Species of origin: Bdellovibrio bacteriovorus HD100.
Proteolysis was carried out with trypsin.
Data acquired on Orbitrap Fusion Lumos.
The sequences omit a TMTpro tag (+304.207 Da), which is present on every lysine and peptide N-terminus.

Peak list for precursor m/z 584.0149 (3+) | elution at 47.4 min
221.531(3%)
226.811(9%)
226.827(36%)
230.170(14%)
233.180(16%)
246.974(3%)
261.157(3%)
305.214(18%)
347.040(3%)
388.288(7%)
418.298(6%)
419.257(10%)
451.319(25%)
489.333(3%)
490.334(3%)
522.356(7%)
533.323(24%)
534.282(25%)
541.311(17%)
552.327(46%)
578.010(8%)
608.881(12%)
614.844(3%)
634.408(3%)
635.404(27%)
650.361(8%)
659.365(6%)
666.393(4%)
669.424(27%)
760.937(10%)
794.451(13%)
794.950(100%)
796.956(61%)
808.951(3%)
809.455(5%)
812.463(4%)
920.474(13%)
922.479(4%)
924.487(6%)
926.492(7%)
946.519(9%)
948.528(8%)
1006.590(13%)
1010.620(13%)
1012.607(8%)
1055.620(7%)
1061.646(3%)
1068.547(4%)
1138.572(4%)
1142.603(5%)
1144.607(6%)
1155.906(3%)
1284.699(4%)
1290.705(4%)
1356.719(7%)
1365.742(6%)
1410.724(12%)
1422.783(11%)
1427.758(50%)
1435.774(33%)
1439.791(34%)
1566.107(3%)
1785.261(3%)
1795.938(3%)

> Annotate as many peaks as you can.
mz,ion
451.319,y(1)
522.356,y(2)
669.424,y(3)
608.881,y(5) 2+
666.393,y(6) 2+
419.257,b(1)
534.282,b(2)
541.311,b(4) 2+
614.844,b(5) 2+
650.361,b(6) 2+
578.010,p-H2O 3+
305.214,tag ion

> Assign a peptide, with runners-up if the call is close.
NDKDFAK
Conf.: 98%
Other contenders: none close

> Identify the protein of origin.
EF-hand domain-containing protein (Bd2723, Q6MJP7), residues 303 to 309.

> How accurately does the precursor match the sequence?
Referenced to the computed m/z of 584.0154, the error is -0.8 ppm.